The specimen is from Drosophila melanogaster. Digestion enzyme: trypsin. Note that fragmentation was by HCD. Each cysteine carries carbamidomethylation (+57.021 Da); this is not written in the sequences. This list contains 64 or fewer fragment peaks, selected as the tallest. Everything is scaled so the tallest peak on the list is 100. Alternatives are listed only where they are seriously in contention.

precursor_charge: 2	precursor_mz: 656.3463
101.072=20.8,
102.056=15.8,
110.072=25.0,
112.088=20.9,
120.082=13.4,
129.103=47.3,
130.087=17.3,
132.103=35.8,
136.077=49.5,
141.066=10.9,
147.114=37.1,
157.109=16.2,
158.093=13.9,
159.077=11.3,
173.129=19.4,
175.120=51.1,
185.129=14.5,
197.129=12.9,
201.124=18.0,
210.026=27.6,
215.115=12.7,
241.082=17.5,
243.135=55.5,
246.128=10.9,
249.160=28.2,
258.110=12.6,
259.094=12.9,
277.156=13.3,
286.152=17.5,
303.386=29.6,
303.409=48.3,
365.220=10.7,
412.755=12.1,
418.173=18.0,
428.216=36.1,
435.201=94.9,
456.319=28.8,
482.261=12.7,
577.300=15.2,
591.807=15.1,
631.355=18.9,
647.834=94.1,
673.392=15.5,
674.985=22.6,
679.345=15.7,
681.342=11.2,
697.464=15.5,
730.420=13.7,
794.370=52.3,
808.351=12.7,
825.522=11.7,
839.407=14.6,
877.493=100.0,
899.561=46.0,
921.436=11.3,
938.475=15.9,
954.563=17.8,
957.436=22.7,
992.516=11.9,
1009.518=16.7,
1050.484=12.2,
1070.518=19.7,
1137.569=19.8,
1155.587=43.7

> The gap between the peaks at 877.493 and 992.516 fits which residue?
Measured gap 115.023 versus residue mass 115.027: a match to aspartate (D).

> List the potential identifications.
RYDFVGTVAAGR
Confidence: high, 99%
Next best: none in contention

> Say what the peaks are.
y1 = 175.120, y7 = 631.355, y8 = 730.420, y9 = 877.493, y10 = 992.516, y11 = 1155.587, b3 = 435.201, b5 = 681.342, b7 = 839.407, b8 = 938.475, b9 = 1009.518, b11 = 1137.569, y1-H2O = 157.109, y1-NH3 = 158.093, y2-NH3 = 215.115, y3-NH3 = 286.152, b3-NH3 = 418.173, parent-NH3 2+ = 647.834, immonium R-NH3 = 112.088, immonium F = 120.082, immonium Y = 136.077

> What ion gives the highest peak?
You are looking at y9 at m/z 877.493, which corresponds to the last 9 residues (FVGTVAAGR), charge 1+.

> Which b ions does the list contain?
b3, b5, b7, b8, b9 and b11.

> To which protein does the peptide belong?
Frataxin homolog, mitochondrial (fh, Q9W385), residues 143 to 154.